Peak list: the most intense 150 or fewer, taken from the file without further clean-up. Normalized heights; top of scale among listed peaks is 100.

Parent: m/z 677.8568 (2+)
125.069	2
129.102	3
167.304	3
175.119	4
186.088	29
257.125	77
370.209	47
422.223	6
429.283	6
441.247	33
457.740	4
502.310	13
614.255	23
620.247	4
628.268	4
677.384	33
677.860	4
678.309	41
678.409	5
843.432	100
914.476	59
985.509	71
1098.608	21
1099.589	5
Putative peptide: (carb)-AAALAAPEDAGARK
Chance of being right: 40%
Measured neutral mass: 1353.699 Da
Annotated peaks:
129.102 → y1-18
186.088 → b2
257.125 → b3
370.209 → b4
422.223 → y8^2+
441.247 → b5
457.740 → y9^2+
502.310 → y5
677.860 → prec^2+
843.432 → y8
914.476 → y9
985.509 → y10
1098.608 → y11

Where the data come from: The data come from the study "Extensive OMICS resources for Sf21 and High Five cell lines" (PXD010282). Organisms in this study: Spodoptera frugiperda and Trichoplusia ni. Sample conditions: strain: High Five; material: cells; extract: tryptic peptides, high pH reversed-phase prefractionated; method: MaxQuant Andromeda peak list, HCD FTMS. The proteins underwent trypsin digestion. Processing: isotope clusters collapsed and converted to charge 1; other peaks left as measured.